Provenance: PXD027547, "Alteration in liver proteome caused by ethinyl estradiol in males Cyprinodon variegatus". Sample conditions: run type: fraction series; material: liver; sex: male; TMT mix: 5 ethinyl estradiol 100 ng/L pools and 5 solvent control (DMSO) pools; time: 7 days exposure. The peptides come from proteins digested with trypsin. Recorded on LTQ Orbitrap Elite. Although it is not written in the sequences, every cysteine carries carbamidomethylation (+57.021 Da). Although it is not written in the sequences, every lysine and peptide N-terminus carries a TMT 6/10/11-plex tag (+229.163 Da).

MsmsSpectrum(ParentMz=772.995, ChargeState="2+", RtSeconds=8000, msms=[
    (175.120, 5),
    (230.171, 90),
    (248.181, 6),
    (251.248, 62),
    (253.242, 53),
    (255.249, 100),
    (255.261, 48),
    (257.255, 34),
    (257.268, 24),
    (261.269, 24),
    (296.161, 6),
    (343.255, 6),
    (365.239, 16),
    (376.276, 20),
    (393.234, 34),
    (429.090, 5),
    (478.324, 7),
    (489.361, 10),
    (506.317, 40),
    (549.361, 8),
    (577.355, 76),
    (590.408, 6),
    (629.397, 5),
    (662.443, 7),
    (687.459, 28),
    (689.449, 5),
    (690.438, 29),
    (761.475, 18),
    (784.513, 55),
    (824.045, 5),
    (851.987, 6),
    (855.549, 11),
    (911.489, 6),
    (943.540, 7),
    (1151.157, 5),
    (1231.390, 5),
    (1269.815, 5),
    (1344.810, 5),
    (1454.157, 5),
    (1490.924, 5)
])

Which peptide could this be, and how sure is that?
YLAIAPPTIK (confidence 99%)

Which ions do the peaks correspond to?
376.276 -> y1 +K, 489.361 -> y2 +I, 590.408 -> y3 +T, 687.459 -> y4 +P, 784.513 -> y5 +P, 855.549 -> y6 +A, 393.234 -> b1 +Y, 506.317 -> b2 +L, 577.355 -> b3 +A, 690.438 -> b4 +I, 761.475 -> b5 +A, 365.239 -> a1, 478.324 -> a2, 549.361 -> a3, 662.443 -> a4, 296.161 -> internal-PPT, 230.171 -> tag ion

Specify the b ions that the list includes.
b1, b2, b3, b4 and b5.

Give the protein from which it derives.
DNA damage-binding protein 1 (A0A3Q2G2R5), residues 245 to 254.

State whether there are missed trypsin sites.
There are none.

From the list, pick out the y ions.
y1, y2, y3, y4, y5 and y6.